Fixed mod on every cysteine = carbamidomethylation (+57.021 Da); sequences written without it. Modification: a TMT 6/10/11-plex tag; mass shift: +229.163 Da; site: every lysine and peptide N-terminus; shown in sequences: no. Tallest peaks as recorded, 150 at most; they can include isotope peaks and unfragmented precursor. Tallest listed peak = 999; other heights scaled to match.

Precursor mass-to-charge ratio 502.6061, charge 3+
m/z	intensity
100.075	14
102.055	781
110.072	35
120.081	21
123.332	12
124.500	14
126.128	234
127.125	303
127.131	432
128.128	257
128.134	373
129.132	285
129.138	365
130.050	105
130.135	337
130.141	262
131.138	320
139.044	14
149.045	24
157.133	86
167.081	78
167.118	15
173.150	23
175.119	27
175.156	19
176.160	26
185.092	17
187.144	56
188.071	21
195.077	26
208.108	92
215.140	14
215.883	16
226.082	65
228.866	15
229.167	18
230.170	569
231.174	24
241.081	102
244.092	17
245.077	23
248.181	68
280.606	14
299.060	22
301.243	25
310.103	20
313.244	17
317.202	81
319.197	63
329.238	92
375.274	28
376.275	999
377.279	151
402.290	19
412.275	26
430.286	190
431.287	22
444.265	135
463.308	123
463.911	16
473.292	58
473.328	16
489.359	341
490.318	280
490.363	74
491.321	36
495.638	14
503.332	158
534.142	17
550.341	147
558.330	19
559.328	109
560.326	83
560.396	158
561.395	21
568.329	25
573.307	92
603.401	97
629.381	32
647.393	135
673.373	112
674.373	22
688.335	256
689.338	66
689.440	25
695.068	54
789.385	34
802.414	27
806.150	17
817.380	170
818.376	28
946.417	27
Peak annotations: 376.28 (y1 +K), 489.36 (y2 +L), 560.40 (y3 +A), 689.44 (y4 +E), 329.24 (b1 +V), 444.27 (b2 +D), 573.31 (b3 +E), 688.34 (b4 +D), 817.38 (b5 +E), 946.42 (b6 +E), 301.24 (a1), 789.39 (a5), 102.06 (immonium E), 230.17 (whole tag), 126.13 (reporter), 127.13 (reporter), 127.13 (reporter), 128.13 (reporter), 128.13 (reporter), 129.13 (reporter), 129.14 (reporter), 130.14 (reporter), 130.14 (reporter), 131.14 (reporter), 231.17 (whole tag isotope), 377.28 (y1 isotope), 490.36 (y2 isotope), 561.40 (y3 isotope), 689.34 (b4 isotope), 818.38 (b5 isotope)
Proposed peptide: VDEDEEALK - very high, 99%
Molecular formula: C59[13C]8H110N12[15N]2O24
Error: -4.1 ppm
Backbone bonds with an ion: 8 of 8
Measured neutral mass: 1504.796 Da
Order taken from the database: none

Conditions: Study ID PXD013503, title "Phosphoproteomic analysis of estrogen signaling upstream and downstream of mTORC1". The sample is from Homo sapiens. Recorded for this sample: strain: MCF-7; material: cells; mixed conditions: estrogen; estrogen plus rapamycin. Instrument | Q Exactive.